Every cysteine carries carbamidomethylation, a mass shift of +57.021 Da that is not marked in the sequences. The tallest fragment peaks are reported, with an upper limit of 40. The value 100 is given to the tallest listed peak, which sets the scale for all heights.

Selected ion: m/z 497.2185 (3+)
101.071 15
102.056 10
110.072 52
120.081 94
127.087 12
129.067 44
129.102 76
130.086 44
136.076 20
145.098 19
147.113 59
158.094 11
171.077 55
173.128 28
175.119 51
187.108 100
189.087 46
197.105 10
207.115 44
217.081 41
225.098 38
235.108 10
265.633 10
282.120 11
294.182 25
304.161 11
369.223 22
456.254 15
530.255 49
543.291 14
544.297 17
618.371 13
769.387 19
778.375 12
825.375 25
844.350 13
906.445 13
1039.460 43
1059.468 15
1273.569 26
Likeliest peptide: VGNCSFAHSPEER
Match confidence: weak
Precursor neutral mass: 1488.634 Da
Matched peaks: 110.072 imm(H); 120.081 imm(F); 129.102 a(2); 158.094 y(1)-NH3; 175.119 y(1); 265.633 y(4)++; 304.161 y(2); 530.255 y(4); 825.375 y(7); 1039.460 b(10)-H2O; 1059.468 y(9)

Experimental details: Organism of origin: Rattus norvegicus. Enzymatic digestion was performed using trypsin. Data acquired on Q Exactive HF-X. Fragment peaks have been charge-reduced to 1+ wherever their charge could be determined.